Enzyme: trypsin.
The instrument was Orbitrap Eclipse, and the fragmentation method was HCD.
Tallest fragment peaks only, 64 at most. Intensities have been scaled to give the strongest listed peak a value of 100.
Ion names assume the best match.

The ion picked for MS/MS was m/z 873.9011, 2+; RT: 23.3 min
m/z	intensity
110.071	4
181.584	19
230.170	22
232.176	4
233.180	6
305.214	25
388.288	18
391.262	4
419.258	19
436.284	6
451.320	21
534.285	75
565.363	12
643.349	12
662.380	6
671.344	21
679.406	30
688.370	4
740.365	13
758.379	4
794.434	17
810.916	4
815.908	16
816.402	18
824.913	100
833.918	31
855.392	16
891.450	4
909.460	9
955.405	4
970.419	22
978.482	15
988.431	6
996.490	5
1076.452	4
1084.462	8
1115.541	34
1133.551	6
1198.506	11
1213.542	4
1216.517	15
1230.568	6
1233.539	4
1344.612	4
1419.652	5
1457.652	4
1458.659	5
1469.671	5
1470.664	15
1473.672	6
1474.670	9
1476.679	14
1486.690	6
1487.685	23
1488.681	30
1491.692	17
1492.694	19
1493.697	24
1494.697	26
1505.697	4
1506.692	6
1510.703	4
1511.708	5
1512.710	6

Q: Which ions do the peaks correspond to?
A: 824.913 (precursor-H3PO4++), 534.285 (b2), 1115.541 (y7-H3PO4), 679.406 (y3), 305.214 (tag ion), 970.419 (b6-H3PO4), 671.344 (b3), 451.320 (y1), 419.258 (b1), 794.434 (y4), 855.392 (b5-H3PO4), 978.482 (y6-H3PO4), 740.365 (b4-H3PO4), 565.363 (y2), 643.349 (a3), 1198.506 (b8-H3PO4), 909.460 (y5), 1084.462 (b7-H3PO4), 662.380 (y3-NH3), 1230.568 (y8-H3PO4), 1076.452 (y6), 110.071 (H immonium), 391.262 (a1), 891.450 (y5-H2O)

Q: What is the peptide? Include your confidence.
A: (+304.21)-NDHS(+79.97)DDNNK(+304.21)
Assignment confidence: 0.99

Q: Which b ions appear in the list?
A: b1, b2 and b3.